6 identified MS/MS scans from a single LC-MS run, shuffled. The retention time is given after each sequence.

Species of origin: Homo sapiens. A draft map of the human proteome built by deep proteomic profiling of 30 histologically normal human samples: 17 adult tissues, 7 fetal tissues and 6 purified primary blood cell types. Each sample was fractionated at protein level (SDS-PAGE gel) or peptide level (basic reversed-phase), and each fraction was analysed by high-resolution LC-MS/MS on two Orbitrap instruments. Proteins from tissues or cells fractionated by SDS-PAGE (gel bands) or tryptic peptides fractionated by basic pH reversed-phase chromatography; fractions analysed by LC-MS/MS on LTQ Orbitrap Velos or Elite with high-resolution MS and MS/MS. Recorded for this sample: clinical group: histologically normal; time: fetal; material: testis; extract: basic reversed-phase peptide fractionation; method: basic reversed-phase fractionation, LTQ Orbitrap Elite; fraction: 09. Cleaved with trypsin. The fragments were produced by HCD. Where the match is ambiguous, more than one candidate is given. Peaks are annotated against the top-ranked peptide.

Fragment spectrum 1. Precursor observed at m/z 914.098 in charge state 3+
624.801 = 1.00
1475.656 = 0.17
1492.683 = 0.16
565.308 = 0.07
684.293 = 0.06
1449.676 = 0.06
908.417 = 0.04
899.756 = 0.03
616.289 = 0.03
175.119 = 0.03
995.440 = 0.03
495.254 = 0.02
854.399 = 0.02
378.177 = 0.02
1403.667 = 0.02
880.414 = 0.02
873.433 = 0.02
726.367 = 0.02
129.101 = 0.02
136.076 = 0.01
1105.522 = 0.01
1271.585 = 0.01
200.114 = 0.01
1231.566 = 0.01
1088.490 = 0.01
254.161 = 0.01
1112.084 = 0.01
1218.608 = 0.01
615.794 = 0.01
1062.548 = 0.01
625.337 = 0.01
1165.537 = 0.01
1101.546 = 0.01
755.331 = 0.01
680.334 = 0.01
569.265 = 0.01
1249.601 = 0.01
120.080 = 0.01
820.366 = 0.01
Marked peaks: y1 +R (175.12); y5 (565.31); y6 +D (680.33); y8 +AE (880.41); y9 +D (995.44); y14^2 (820.37); y20^2 (1165.54); b1 +(+43.01)-R (200.11); b7 (726.37); b8 +F (873.43); b10 +VE (1101.55); b13 +FED (1492.68); b19^2 (1088.49); y3-17 (378.18); b13-17 (1475.66); parent-17^3 (908.42); PR internal (254.16); PRDAE internal (569.27); PRDAED internal (684.29); immonium F (120.08); immonium Y (136.08)
Leading candidate: (+43.01)-RGGPPFAFVEFEDPRDAEDAVYGR (prob. 95%)
RT: 59.4 min

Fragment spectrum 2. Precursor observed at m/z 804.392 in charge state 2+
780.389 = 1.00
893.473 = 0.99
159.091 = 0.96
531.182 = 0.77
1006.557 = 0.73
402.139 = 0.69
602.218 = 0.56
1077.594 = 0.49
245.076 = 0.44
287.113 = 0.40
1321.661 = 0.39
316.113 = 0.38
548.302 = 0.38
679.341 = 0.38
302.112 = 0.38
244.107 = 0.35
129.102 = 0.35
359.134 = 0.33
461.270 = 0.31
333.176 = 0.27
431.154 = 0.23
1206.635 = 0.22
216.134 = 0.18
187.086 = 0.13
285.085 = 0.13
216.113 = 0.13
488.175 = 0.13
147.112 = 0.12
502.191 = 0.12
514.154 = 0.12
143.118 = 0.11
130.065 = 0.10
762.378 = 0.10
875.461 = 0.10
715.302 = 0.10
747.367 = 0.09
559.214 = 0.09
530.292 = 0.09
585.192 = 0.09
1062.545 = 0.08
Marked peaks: y1 +K (147.11); y3 +GE (333.18); y4 +K (461.27); y5 +S (548.30); y6 +M (679.34); y7 +T (780.39); y8 +L (893.47); y9 +L (1006.56); y10 +A (1077.59); y11 +E (1206.64); y12 +D (1321.66); b2 +(+43.01)-GW (287.11); b3 +D (402.14); b4 +E (531.18); b5 +A (602.22); b6 +L (715.30); y1-18 (129.10); y5-18 (530.29); y7-18 (762.38); y8-18 (875.46); SK internal (216.13); DE internal (245.08); WD internal (302.11); DEA internal (316.11); WDE internal (431.15); WDEA internal (502.19); immonium W (159.09)
Leading candidate: (+43.01)-GWDEALLTMSKGEK (prob. 99%)
RT: 56.1 min

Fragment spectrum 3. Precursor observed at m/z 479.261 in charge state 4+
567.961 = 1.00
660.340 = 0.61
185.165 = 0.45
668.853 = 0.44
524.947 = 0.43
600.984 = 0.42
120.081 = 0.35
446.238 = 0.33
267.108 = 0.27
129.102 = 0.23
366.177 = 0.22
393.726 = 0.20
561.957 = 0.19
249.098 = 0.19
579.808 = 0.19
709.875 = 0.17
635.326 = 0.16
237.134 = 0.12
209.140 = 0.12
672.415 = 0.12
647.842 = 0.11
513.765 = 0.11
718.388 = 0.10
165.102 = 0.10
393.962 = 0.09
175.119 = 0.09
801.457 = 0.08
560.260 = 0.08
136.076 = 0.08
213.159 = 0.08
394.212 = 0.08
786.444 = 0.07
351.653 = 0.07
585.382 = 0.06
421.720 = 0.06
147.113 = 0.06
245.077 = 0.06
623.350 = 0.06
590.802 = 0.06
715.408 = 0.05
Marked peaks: y1 +R (175.12); y4 +PQC(+57.02) (560.26); y8^2 (513.77); y11^2 +PGR (668.85); y11^3 (446.24); y12^2 +V (718.39); y13^3 +H (524.95); y13^4 (393.96); y14^3 +E (567.96); y15^3 +V (600.98); b2 +LV (213.16); y11-17^2 (660.34); y12-17^2 (709.88); a2 (185.17); HV-28 internal (209.14); HV internal (237.13); EH-18 internal (249.10); EH internal (267.11); VEH internal (366.18); y13^4 iso1 (394.21)
Leading candidate: LVEHVPGRPVRNPQC(+57.02)R (prob. 99%)
RT: 18.5 min

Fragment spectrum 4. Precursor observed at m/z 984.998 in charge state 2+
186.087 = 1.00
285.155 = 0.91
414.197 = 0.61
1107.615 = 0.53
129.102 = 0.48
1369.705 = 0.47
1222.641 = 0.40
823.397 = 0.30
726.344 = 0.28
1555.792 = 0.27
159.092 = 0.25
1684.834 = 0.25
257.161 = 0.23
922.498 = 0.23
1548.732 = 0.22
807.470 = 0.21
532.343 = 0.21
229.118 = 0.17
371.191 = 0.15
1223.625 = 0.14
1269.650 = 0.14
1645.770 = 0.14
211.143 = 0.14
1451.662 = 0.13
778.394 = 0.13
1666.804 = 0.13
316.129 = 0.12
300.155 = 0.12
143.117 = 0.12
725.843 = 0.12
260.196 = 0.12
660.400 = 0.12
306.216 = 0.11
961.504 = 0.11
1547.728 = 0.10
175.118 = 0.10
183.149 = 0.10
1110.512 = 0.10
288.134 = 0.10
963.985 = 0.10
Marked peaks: y2 +LK (260.20); y5 +GSK (532.34); y6 +Q (660.40); y7 +F (807.47); y8 +D (922.50); y10 +GK (1107.62); y11 +D (1222.64); y12 +F (1369.71); y13 +W (1555.79); y13^2 (778.39); y14 +E (1684.83); b2 +(+43.01)-AA (186.09); b3 +V (285.16); b4 +E (414.20); y1-18 (129.10); a3 (257.16); VE internal (229.12); EW-28 internal (288.13); AVE internal (300.16); EW internal (316.13); immonium W (159.09)
Leading candidate: (+43.01)-AAVEWFDGKDFQGSKLK (prob. 99%)
RT: 50.5 min

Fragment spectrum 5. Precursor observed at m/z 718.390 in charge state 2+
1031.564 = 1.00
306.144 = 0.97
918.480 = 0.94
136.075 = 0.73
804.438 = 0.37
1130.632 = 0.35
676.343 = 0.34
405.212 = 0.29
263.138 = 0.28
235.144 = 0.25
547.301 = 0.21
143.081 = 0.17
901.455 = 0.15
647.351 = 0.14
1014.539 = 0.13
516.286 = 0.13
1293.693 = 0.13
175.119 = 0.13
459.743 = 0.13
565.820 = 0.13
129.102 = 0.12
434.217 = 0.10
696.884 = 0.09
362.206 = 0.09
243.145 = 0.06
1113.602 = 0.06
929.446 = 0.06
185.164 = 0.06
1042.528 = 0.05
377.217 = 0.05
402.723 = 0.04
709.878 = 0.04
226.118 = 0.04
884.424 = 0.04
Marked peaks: y1 +R (175.12); y3 +C(+57.02)V (434.22); y4 +I (547.30); y5 +E (676.34); y6 +K (804.44); y6^2 (402.72); y7 +N (918.48); y7^2 (459.74); y8 +I (1031.56); y8^2 (516.29); y9 +V (1130.63); y9^2 (565.82); y10 +Y (1293.69); y10^2 (647.35); b1 +(+43.01)-V (143.08); b2 +Y (306.14); b3 +V (405.21); y7-17 (901.46); y8-17 (1014.54); y9-17 (1113.60); a3 (377.22); parent-17^2 (709.88); YV-28 internal (235.14); NK internal (243.15); YV internal (263.14); immonium Y (136.08)
Leading candidate: (+43.01)-VYVINKEIC(+57.02)VR (prob. 99%)
RT: 46.2 min

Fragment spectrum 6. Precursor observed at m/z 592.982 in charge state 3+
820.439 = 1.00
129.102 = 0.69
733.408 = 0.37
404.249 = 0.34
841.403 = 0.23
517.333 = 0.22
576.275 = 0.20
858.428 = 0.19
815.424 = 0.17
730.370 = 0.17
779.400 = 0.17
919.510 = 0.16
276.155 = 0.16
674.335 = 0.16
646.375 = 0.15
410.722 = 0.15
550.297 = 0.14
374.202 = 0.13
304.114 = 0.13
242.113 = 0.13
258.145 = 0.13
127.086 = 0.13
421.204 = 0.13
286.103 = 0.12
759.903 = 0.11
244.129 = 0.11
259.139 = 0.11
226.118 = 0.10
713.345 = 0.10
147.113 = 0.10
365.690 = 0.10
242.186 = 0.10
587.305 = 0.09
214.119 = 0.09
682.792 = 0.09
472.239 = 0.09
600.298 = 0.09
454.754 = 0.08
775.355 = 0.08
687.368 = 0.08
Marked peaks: y1 +K (147.11); y2 +E (276.16); y3 +K (404.25); y4 +I (517.33); y5 +E (646.38); y6 +S (733.41); y7 +S (820.44); y7^2 (410.72); y8 +V (919.51); y13^2 (759.90); b2 +(+43.01)-SK (259.14); b6 (730.37); b6^2 (365.69); b7 +Q (858.43); y1-18 (129.10); y2-18 (258.15); b2-17 (242.11); b6-17 (713.35); b7-17 (841.40); b7-17^2 (421.20); parent-17^3 (587.31); KL internal (242.19); KD internal (244.13); SSE-18 internal (286.10); SSE internal (304.11); DKLD internal (472.24)
Leading candidate: (+43.01)-SKDKLDQVSSEIKEK (prob. 99%)
RT: 27.4 min